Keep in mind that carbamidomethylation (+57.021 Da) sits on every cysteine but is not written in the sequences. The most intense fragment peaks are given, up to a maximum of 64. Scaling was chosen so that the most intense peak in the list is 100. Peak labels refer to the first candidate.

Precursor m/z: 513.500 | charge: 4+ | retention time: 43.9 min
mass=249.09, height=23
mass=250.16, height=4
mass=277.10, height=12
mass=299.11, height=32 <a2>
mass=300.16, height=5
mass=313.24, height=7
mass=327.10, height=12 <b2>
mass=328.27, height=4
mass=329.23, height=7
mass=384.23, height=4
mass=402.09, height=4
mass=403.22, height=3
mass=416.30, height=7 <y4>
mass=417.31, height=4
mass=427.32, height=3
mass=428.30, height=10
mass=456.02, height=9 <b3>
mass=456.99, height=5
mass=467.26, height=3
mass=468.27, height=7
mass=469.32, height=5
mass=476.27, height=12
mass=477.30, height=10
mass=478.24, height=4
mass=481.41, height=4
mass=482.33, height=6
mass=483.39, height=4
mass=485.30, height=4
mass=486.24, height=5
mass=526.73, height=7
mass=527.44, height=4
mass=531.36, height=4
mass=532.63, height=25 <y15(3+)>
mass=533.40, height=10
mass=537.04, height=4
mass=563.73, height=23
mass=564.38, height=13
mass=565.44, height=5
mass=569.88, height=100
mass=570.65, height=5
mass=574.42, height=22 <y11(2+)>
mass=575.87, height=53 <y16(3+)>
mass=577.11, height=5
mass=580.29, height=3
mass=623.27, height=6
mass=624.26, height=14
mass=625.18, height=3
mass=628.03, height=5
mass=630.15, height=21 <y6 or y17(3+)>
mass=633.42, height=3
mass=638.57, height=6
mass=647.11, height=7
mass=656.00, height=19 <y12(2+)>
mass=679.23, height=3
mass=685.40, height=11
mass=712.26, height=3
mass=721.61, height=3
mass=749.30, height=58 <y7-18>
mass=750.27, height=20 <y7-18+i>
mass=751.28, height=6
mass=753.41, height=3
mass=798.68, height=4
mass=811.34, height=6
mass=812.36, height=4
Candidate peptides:
1. YYEGPMYSGHVHTILGAR: 90%
PTMs: none
Formula: C93H135N25O26S
Theoretical neutral mass: 2049.9731 Da
Bond coverage: 5 of 17
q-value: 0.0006
Observed mass: 2049.971 Da

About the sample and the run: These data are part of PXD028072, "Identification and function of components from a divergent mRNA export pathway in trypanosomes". Species of origin: Trypanosoma cruzi Dm28c. Sample details: strain: Dm28c; genotype: wild type. Proteolytic enzyme: trypsin. Spectrometer: LTQ Orbitrap XL ETD. Fragments were measured at unit resolution, so match them within 0.5 m/z.